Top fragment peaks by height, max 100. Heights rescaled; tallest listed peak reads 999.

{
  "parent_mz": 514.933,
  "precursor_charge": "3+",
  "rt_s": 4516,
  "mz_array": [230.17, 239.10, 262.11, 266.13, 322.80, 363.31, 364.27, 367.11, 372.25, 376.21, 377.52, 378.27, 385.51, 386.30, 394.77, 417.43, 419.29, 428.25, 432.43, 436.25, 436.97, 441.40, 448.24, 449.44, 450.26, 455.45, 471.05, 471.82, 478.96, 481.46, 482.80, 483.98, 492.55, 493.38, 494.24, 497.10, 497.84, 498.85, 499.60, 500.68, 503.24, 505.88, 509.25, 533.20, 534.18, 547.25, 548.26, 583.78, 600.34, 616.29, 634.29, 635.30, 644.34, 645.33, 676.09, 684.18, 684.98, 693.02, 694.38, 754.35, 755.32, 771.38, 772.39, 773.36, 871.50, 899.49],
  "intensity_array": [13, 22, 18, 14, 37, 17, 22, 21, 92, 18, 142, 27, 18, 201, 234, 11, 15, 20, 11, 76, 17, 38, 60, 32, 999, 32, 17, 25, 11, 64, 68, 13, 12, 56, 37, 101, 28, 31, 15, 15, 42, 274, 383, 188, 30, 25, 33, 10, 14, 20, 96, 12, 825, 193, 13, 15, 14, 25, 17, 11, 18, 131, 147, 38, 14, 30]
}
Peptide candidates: {"[TMT6plex]-SSETHQPVWSR": "near certain"}
Theoretical neutral mass: 1541.7789 Da; Explained intensity: 73%; Bonds covered: 6 of 10; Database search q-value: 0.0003; Precursor neutral mass: 1541.777 Da; Peptide ends: one end was not made by the enzyme; Residues whose order the peaks leave open: S1-E3, W9-R11
Peaks accounted for:
322.80,y5++
386.30,b5++ or b2-H2O+
448.24,y3+
450.26,b6++
455.45,y7++
497.10,y8-H2O++ or y8-NH3++
498.85,b7++
505.88,y8++
509.25,prec-H2O+++
533.20,b3+
534.18,b3+ iso1
547.25,y4+
548.26,b8++
634.29,b4+
635.30,b4+ iso1
644.34,y5+
645.33,y5+ iso1
771.38,b5+
772.39,y6+
773.36,y6+ iso1
899.49,b6+

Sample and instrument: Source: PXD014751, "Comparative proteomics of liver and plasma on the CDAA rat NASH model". Sample from Rattus norvegicus. The enzyme used for digestion was trypsin. Which instrument and fragmentation? Orbitrap Fusion Lumos and CID. Fragments were measured at unit resolution, so match them within 0.5 m/z.